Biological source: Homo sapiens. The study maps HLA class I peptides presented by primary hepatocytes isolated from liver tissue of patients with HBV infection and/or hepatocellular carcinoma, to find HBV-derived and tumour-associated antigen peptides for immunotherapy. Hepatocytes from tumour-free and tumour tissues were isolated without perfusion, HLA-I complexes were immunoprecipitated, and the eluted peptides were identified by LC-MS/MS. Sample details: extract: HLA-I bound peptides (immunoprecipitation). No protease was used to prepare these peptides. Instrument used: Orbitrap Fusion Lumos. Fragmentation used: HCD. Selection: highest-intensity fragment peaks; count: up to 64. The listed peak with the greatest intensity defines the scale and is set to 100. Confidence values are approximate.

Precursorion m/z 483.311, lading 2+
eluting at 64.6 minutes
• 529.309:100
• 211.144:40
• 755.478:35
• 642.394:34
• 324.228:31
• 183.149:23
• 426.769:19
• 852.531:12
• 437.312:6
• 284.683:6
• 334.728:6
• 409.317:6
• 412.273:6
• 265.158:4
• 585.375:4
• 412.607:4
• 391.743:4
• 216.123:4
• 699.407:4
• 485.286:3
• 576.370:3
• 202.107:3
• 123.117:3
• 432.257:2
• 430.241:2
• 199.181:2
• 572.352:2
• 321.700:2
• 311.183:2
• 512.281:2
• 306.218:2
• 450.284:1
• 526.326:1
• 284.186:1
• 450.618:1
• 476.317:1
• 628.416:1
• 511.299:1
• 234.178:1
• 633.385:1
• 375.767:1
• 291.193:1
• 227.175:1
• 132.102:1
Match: LPLLPGRTV (prob. 0.80); or LPILPVGRT (prob. 0.15)
Marked peaks, assuming the first: 529.309 = y5 | 211.144 = b2 | 755.478 = y7 | 642.394 = y6 | 324.228 = b3 | 183.149 = a2 | 426.769 = y8++ | 852.531 = y8 | 437.312 = b4 | 409.317 = a4 | 265.158 = y5++ | 432.257 = y4 | 199.181 = int LL-CO | 321.700 = y6++ | 311.183 = int PGR | 512.281 = y5-NH3 | 306.218 = b3-H2O | 511.299 = y5-H2O | 227.175 = int LL